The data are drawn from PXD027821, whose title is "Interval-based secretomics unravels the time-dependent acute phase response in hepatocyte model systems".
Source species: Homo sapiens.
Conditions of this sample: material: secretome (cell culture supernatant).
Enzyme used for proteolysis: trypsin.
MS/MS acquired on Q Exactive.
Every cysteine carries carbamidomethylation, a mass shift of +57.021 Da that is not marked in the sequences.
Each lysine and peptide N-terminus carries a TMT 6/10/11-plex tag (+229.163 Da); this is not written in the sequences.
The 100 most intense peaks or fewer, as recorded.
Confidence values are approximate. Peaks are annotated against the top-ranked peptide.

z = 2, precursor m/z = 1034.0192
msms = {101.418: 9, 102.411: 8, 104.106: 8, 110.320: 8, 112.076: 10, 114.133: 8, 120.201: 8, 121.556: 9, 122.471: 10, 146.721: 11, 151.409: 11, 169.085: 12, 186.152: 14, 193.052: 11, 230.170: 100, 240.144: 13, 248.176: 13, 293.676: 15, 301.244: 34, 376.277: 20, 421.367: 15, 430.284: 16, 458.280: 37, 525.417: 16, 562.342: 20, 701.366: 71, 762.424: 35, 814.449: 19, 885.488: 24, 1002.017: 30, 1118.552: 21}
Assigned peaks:
230.170,whole tag
701.366,b4
458.280,b2
762.424,y5
301.244,a1
1002.017,precursor-CH4SO++
885.488,b6
1118.552,y9-CH4SO
562.342,y3
376.277,y1
814.449,b5
430.284,a2
Best match: VEQDLAM(ox)GTDAEGEK (almost certain, 99%)
PTMs: oxidation on M7
Precursor error: -0.2 ppm
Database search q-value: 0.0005
Organism: Homo sapiens
Measured neutral mass: 2066.024 Da